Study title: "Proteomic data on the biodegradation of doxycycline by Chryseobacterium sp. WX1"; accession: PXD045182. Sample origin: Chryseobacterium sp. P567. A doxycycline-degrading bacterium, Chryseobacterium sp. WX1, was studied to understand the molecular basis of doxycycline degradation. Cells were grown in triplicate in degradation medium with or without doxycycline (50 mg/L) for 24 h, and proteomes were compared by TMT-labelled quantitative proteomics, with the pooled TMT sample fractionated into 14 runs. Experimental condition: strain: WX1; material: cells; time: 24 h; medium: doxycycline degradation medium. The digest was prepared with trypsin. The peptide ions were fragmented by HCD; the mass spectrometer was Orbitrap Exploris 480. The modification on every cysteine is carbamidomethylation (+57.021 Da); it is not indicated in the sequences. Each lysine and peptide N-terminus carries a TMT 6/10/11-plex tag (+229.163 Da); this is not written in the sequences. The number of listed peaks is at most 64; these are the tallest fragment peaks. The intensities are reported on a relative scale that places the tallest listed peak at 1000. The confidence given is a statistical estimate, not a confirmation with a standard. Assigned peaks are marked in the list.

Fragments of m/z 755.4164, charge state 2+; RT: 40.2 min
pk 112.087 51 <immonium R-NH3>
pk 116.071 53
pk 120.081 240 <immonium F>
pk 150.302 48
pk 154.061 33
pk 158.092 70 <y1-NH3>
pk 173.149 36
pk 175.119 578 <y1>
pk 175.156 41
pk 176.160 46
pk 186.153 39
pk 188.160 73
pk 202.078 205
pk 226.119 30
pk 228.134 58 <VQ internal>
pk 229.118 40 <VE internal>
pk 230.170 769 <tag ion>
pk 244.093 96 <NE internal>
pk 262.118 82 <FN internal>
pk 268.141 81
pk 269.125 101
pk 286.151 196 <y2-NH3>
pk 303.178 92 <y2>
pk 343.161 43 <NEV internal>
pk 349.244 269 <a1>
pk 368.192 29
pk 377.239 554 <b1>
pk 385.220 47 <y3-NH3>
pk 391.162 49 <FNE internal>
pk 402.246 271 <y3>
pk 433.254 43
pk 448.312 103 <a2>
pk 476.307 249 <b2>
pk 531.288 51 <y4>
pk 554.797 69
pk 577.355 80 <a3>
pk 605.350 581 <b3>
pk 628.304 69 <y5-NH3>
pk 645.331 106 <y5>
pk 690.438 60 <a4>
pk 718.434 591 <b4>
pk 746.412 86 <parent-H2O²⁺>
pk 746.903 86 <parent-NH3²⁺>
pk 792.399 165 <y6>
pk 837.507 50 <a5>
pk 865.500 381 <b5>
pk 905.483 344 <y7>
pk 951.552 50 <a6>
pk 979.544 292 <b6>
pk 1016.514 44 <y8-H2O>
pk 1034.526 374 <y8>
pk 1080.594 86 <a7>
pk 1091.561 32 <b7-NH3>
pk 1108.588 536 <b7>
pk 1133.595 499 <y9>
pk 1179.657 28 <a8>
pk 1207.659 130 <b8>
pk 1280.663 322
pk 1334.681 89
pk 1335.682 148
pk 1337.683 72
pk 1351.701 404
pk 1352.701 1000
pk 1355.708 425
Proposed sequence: FVELFNEVQR
Match confidence: confident, 99%
Mods: only the fixed ones; Formula: C67[13C]4H109N16[15N]O19; Precursor error: -0.5 ppm; Explained intensity: 72%; Cleavages seen: 9 of 9; Residues the ladder does not order: none